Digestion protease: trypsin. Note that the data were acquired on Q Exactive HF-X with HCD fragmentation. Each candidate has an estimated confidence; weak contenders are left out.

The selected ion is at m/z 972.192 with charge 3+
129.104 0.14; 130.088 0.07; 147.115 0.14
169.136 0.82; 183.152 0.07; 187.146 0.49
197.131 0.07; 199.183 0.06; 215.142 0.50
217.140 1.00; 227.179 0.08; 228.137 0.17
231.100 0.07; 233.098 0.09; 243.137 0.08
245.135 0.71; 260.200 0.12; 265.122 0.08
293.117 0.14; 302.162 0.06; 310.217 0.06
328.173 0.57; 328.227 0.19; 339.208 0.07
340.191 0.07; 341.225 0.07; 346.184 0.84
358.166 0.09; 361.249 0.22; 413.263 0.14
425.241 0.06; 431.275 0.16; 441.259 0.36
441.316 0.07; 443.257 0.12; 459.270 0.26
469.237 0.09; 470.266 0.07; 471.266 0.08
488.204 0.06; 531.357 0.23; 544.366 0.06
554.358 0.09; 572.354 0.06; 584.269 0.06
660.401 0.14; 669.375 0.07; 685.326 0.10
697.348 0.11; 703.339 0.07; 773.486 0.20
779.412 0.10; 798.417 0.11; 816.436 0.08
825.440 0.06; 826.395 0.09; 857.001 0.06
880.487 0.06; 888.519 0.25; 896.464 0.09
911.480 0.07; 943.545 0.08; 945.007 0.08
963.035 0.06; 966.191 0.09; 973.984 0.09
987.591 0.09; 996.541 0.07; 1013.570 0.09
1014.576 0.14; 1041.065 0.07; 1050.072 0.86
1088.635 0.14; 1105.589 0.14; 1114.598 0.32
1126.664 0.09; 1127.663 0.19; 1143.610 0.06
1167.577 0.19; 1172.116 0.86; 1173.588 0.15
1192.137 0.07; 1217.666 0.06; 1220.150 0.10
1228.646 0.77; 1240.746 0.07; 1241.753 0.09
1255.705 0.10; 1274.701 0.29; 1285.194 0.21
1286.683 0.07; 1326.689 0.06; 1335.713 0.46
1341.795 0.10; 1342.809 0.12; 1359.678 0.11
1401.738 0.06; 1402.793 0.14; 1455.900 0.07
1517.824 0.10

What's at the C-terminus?
Lysine [K].

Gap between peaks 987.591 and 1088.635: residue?
A gap of 101.044 fits threonine (T), residue mass 101.048.

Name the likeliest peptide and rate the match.
LMTLLDEPIEELDKGETVDIEGLTLK, 99%

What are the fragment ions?
- y1, 147.115
- y2, 260.200
- y3, 361.249
- y5, 531.357
- y6, 660.401
- y7, 773.486
- y8, 888.519
- y9, 987.591
- y10, 1088.635
- y12, 1274.701
- y13, 1402.793
- y14, 1517.824
- y16^2+, 880.487
- y17^2+, 945.007
- y19^2+, 1050.072
- y20^2+, 1114.598
- y21^2+, 1172.116
- y22^2+, 1228.646
- y23^2+, 1285.194
- y24^2+, 1335.713
- b2, 245.135
- b3, 346.184
- b4, 459.270
- b5, 572.354
- y1-H2O, 129.104
- y1-NH3, 130.088
- y19-H2O^2+, 1041.065
- y20-H2O^2+, 1105.589
- b3-H2O, 328.173
- b4-H2O, 441.259
- b6-H2O, 669.375
- b7-H2O, 798.417
- a2, 217.140
- a4, 431.275
- parent-H2O^3+, 966.191
- int(TL-CO), 187.146
- int(TL-H2O), 197.131
- int(LL-CO), 199.183
- int(TL), 215.142
- int(LL), 227.179
- int(ET), 231.100
- int(MT), 233.098
- int(IE), 243.137
- int(TLL-H2O), 310.217
- int(TLL), 328.227
- int(EPI), 340.191
- int(LDE), 358.166
- int(TLLD), 443.257
- int(EPIE), 469.237
- int(PIEELD), 697.348

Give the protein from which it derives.
Multidrug resistance ABC transporter ATP-binding and permease protein (KIJ12_05380, A0A9Q3XT54, Leuconostoc gasicomitatum), residues 329 to 354; it is shared, with other genes numbering 1.